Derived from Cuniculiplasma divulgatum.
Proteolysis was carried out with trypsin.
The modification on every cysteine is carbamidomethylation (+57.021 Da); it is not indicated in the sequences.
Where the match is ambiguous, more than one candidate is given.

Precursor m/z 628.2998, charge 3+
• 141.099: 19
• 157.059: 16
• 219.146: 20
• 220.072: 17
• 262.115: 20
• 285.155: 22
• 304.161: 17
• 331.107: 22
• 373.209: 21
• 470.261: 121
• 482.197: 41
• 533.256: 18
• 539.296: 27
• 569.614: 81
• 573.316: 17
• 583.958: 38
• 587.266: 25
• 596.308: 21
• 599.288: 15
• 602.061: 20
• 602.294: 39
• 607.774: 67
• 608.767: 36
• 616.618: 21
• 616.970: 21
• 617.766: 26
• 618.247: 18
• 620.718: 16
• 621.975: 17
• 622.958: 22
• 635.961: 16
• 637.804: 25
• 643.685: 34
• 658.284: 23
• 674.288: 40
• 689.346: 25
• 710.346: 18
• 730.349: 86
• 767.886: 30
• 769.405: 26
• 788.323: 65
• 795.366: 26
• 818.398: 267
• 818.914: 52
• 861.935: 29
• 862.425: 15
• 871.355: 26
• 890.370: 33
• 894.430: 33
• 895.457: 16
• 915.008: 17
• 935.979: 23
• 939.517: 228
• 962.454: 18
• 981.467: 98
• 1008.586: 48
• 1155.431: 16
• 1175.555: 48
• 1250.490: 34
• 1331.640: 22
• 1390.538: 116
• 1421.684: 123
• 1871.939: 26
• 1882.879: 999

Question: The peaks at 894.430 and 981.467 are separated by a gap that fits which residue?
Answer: Delta = 87.037; match: serine (S) (residue mass 87.032).

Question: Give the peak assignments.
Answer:
| m/z | ion |
|---|---|
| 795.366 | y6 |
| 894.430 | y7 |
| 981.467 | y8 |
| 1175.555 | y10 |
| 637.804 | y11^2+ |
| 1421.684 | y12 |
| 767.886 | y13^2+ |
| 818.398 | y14^2+ |
| 861.935 | y15^2+ |
| 331.107 | b3-H2O |
| 220.072 | a2 |
| 1882.879 | prec |

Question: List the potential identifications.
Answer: CSTIFVGHSVNDDYIR
P(correct): 99%